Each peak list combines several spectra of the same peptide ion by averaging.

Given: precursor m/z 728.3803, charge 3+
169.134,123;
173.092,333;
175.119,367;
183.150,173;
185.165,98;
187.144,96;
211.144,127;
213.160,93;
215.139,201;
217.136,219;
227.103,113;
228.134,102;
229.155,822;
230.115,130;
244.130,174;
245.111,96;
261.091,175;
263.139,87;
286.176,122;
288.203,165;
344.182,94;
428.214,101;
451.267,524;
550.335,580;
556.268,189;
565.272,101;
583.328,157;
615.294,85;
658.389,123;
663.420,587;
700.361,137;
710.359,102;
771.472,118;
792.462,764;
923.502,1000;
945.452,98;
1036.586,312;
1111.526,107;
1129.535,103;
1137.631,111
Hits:
* TALENSTLDTTLMELVYLR, probability 99%
PTMs: none
Formula: C95H159N23O33S
Explained intensity: 64%
Backbone bonds with an ion: 12 of 18
Order not shown by the fragments: T1-A2, E4-D9
Annotated peaks: {"y1": 175.119, "y2": 288.203, "y3": 451.267, "y4": 550.335, "y5": 663.420, "y6": 792.462, "y7": 923.502, "y8": 1036.586, "y9": 1137.631, "b2": 173.092, "b3": 286.176, "b9": 945.452, "b11-H2O": 1129.535, "internal-LV-CO": 185.165, "internal-TL-CO": 187.144, "internal-LV": 213.160, "internal-TL": 215.139, "internal-ME": 261.091, "internal-VY": 263.139, "internal-ALEN": 428.214}

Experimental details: The sample derives from Escherichia coli. The data were collected using HCD fragmentation.